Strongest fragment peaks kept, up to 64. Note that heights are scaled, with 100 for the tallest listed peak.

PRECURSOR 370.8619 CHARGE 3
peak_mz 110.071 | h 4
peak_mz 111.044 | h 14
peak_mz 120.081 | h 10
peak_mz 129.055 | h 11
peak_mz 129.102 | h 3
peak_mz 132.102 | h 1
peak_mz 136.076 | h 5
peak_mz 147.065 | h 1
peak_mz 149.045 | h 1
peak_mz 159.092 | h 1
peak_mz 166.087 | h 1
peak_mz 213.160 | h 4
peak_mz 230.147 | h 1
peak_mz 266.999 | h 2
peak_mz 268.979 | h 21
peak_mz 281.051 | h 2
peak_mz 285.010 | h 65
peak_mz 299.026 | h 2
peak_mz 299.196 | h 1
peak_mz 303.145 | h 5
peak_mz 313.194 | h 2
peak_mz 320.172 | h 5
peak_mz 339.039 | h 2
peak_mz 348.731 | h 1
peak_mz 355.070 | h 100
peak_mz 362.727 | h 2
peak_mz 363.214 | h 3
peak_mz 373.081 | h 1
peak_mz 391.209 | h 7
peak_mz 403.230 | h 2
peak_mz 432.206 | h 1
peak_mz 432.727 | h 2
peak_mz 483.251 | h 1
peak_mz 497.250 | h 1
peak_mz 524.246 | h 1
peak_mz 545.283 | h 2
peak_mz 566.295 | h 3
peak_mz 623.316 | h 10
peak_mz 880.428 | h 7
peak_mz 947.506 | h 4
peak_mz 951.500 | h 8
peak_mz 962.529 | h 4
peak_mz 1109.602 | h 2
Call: YRAPGYREV
Match confidence: 90%
Alternative assignments: none found
Chemical formula: C50H75N15O14; Intensity explained: 14%; Bond coverage: 8 of 8; From protein: Tensin-2 (TNS2, Q63HR2); Residues: 668-676; Species: Homo sapiens; Residues whose order the peaks leave open: none
Annotated peaks:
y5: 623.316
b3: 391.209
immonium Y: 136.076
b2-NH3: 303.145
b2: 320.172
y8: 947.506
a3: 363.214
y4: 566.295
y3: 403.230
b5: 545.283
b7^2: 432.727
b8^2: 497.250

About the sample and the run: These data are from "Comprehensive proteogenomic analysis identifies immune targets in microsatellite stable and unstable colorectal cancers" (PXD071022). Sample: Homo sapiens. Experimental condition: material: primary tumor tissue (colon); clinical group: colorectal adenocarcinoma; extract: HLA class I peptides (W6/32 immunoprecipitation). Measurement was carried out with no protease digestion. Instrument | Orbitrap Ascend.